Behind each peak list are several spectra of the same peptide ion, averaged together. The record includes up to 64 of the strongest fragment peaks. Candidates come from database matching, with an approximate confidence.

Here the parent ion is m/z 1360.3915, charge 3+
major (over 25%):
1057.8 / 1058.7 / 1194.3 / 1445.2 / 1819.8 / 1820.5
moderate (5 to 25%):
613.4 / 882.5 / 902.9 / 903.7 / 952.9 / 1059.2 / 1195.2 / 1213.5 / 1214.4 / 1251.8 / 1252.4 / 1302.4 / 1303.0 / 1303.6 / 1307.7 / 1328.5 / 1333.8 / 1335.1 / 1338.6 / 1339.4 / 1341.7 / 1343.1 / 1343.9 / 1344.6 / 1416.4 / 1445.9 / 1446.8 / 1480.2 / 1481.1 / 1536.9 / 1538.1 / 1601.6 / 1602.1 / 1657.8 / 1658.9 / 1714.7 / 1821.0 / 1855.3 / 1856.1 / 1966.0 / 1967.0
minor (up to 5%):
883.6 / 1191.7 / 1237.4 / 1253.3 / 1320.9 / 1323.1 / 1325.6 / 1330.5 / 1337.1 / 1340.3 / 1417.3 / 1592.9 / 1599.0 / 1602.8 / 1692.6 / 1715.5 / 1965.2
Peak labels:
- y5, 613.4
- y8, 882.5
- y15++, 902.9
- y18++, 1057.8
- y21++, 1194.3
- y22++, 1251.8
- y23++, 1302.4
- y25++, 1416.4
- y26++, 1445.2
- y27++, 1480.2
- y28++, 1536.9
- y29++, 1601.6
- y30++, 1657.8
- y31++, 1714.7
- y33++, 1819.8
- y33+++, 1213.5
- y34++, 1855.3
- b12, 1191.7
- b20, 1966.0
- y8 M+1, 883.6
- b20 M+1, 1967.0
Candidates, best first: {"ASLVAPLLLELAGEVTDTGDPIVRPLWWIAPGDETAHR": 0.99}
Explained intensity: 50%

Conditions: In terms of species, the sample is from Rattus norvegicus. Dissociation method: CID. MS2 resolution: low (0.5 m/z tolerance).